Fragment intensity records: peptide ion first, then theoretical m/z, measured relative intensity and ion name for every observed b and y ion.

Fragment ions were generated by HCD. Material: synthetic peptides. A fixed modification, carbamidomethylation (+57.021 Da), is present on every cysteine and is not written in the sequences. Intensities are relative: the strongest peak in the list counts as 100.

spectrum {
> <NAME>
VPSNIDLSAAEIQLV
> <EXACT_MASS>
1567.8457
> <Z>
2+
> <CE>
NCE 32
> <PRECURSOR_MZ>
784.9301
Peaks
118.0863  9 (y1)
197.1284  17 (b2)
231.1703  36 (y2)
359.2289  9 (y3)
511.2875  10 (b5)
626.3144  12 (b6)
739.3985  12 (b7)
826.4305  9 (b8)
897.4677  35 (b9)
968.5048  32 (b10)
1097.5474  100 (b11)
1210.6313  11 (b12)
1338.6899  5 (b13)
}

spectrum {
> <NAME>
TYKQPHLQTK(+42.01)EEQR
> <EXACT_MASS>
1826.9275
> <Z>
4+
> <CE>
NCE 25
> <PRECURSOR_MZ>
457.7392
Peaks
175.1190  8 (y1)
265.1183  9 (b2)
303.1775  33 (y2)
366.1878  4 (y5(2+))
423.2313  8 (b10(3+))
432.2201  58 (y3)
466.2455  7 (b11(3+))
498.7667  18 (b8(2+))
521.2719  6 (b4)
521.9461  5 (y12(3+))
549.2905  45 (b9(2+))
561.2627  100 (y4)
634.3433  30 (b10(2+))
698.8646  12 (b11(2+))
731.3682  2 (y5)
763.3859  2 (b12(2+))
868.4676  2 (b7)
}

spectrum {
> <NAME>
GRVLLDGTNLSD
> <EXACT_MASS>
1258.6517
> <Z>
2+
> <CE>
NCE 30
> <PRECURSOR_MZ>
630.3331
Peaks
134.0448  10 (y1)
214.1299  3 (b2)
221.0768  75 (y2)
313.1983  3 (b3)
334.1609  7 (y3)
356.2110  2 (b7(2+))
406.7349  4 (b8(2+))
426.2823  15 (b4)
448.2038  3 (y4)
463.7563  13 (b9(2+))
520.2984  40 (b10(2+))
539.3664  26 (b5)
563.8144  13 (b11(2+))
654.3933  31 (b6)
711.4148  11 (b7)
812.4625  23 (b8)
834.3840  1 (y8)
926.5054  100 (b9)
1039.5895  36 (b10)
1046.5364  1 (y10)
}